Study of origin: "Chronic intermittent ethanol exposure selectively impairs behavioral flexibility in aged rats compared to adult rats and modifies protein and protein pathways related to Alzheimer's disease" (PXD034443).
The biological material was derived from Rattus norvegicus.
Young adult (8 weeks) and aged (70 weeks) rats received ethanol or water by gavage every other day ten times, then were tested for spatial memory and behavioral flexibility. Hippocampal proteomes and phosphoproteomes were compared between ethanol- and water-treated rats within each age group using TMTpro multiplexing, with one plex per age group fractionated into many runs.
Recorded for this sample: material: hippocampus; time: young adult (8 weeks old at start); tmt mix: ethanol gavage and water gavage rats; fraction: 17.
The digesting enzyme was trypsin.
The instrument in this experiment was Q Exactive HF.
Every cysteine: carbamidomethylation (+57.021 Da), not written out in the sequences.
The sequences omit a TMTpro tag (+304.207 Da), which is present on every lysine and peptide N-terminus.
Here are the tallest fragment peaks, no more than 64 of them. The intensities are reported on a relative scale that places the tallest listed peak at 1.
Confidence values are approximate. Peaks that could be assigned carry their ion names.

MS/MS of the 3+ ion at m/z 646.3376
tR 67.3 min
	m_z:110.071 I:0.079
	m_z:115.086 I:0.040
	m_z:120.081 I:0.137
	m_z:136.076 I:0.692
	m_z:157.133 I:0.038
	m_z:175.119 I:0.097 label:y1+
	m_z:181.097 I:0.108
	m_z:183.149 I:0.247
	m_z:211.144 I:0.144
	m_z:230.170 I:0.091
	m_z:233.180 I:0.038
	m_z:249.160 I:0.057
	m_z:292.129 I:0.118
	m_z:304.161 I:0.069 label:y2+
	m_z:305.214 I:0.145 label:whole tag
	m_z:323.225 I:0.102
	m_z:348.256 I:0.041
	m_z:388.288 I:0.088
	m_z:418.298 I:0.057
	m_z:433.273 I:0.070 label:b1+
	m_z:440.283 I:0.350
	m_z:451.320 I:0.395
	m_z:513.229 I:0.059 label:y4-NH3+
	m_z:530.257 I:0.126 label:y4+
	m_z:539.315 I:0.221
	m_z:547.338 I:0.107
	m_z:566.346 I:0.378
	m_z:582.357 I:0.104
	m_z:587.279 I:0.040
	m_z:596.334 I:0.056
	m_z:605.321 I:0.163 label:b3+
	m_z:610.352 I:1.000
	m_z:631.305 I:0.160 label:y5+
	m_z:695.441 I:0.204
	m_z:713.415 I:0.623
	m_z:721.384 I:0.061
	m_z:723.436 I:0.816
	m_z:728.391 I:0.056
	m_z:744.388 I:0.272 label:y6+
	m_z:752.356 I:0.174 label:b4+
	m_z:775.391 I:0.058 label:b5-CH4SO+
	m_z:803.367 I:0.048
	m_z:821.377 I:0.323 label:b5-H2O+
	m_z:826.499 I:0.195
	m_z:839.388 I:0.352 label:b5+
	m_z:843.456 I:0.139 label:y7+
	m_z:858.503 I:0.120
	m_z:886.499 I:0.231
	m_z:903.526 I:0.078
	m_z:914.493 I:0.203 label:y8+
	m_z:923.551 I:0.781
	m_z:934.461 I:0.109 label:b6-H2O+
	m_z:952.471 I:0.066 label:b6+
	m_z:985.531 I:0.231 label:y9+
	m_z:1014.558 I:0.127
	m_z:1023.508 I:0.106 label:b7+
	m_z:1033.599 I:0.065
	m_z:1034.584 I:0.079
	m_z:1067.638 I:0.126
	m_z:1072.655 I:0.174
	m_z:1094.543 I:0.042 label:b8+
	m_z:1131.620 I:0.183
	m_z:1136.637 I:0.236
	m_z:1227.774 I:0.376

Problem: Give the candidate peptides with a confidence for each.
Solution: QGDM[Oxidation]SLAAVLTPEER
Assignment confidence: 99%
Further peaks fit a co-eluting peptide: YAALYQPLFDK (3+), giving 451.320 y1+, 539.315 b2+, 566.346 y2+, 610.352 b3+, 713.415 y3+, 723.436 b4+, 826.499 y4+, 886.499 b5+, 923.551 y5+, 1014.558 b6+